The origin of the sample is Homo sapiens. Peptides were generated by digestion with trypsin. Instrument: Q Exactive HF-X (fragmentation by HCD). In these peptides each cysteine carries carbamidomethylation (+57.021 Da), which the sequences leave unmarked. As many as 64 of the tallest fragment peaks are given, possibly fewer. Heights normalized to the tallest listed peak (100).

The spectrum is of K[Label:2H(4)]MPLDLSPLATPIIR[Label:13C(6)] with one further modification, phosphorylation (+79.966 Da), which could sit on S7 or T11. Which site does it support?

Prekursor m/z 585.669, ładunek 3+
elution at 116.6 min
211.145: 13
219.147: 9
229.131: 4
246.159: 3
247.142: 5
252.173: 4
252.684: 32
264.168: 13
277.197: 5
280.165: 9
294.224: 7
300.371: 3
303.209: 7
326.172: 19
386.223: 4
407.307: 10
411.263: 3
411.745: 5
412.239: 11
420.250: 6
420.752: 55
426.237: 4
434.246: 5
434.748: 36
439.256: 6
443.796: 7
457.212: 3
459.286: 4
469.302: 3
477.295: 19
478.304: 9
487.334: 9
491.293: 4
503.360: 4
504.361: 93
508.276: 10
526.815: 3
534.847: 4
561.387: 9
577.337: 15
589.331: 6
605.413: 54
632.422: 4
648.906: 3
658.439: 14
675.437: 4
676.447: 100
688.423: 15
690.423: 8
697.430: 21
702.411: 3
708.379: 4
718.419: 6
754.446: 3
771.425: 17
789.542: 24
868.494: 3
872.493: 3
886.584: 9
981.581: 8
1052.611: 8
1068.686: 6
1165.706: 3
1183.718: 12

The ion evidence from y5 at 605.413, y6 at 676.447 and y8 at 886.584 matches a modified S7 and not a modification on T11. The location is S7: K[Label:2H(4)]MPLDLS[Phospho]PLATPIIR[Label:13C(6)].

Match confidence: 99%
Assignments: 211.145: int PL | 246.159: b2-H2O | 247.142: b2-NH3 | 252.684: y4 2+ | 264.168: b2 | 277.197: y2-NH3 | 294.224: y2 | 303.209: y5 2+ | 326.172: int PLD | 386.223: b7-H3PO4 2+ | 407.307: y3 | 434.748: b8-H3PO4 2+ | 439.256: int PLDL | 443.796: y8 2+ | 457.212: int MPLD | 478.304: y9-H3PO4 2+ | 487.334: y4-NH3 | 491.293: b9-H3PO4 2+ | 504.361: y4 | 526.815: b10-H3PO4 2+ | 534.847: y10-H3PO4 2+ | 577.337: b11-H3PO4 2+ | 589.331: b5 | 605.413: y5 | 648.906: y12-H3PO4 2+ | 658.439: y6-H2O | 676.447: y6 | 697.430: y13-H3PO4 2+ | 702.411: b6 | 868.494: b8-H3PO4 | 886.584: y8 | 981.581: b9-H3PO4 | 1052.611: b10-H3PO4 | 1068.686: y10-H3PO4 | 1183.718: y11-H3PO4